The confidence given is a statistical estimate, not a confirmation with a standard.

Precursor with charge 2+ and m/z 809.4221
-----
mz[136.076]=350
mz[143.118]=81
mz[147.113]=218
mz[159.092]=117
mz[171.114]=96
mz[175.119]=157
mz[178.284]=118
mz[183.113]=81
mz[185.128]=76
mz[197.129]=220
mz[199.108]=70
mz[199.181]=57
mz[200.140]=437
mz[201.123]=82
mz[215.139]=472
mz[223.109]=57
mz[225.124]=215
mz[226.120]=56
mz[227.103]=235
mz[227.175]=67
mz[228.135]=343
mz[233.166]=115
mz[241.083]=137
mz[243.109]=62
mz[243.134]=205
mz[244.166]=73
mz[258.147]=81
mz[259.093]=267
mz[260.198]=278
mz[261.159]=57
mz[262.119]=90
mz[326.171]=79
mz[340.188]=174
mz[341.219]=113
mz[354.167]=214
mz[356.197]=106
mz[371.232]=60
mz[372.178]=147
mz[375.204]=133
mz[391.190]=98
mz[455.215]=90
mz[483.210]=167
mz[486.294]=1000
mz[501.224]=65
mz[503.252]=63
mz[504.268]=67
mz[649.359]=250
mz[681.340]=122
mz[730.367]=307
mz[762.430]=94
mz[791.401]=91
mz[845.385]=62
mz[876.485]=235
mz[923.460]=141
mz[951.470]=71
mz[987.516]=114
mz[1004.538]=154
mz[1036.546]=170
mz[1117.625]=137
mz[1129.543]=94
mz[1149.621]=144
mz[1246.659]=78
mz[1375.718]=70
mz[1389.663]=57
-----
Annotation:
147.11  y1 +K
260.20  y2 +I
486.29  y4 +PE
649.36  y5 +Y
762.43  y6 +L
876.49  y7 +N
1004.54  y8 +Q
1117.63  y9 +L
1246.66  y10 +E
1375.72  y11 +E
243.13  b2 +EL
372.18  b3 +E
501.22  b4 +E
371.23  y3-H2O
987.52  y8-NH3
225.12  b2-H2O
354.17  b3-H2O
483.21  b4-H2O
951.47  b8-H2O
215.14  a2
199.11  internal PE-CO
200.14  internal NL-CO
227.10  internal PE
228.14  internal NL
241.08  internal EE-H2O
243.11  internal QN
259.09  internal EE
340.19  internal PEI
356.20  internal LQN
503.25  internal LYPE
136.08  imm(Y)
Peptide call: ELEELQNLYPEIK
Match confidence: 99%
Modified residues: none
Theoretical neutral mass: 1616.8298 Da
Share of listed intensity explained: 65%
Bonds covered: 10 of 12
Order not shown by the fragments: E1-L2, P10-E11

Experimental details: The sample: organism: Pseudodiploria strigosa; material: coral nubbin (tissue with skeleton). Digestion: trypsin. Measured on Orbitrap Fusion Lumos.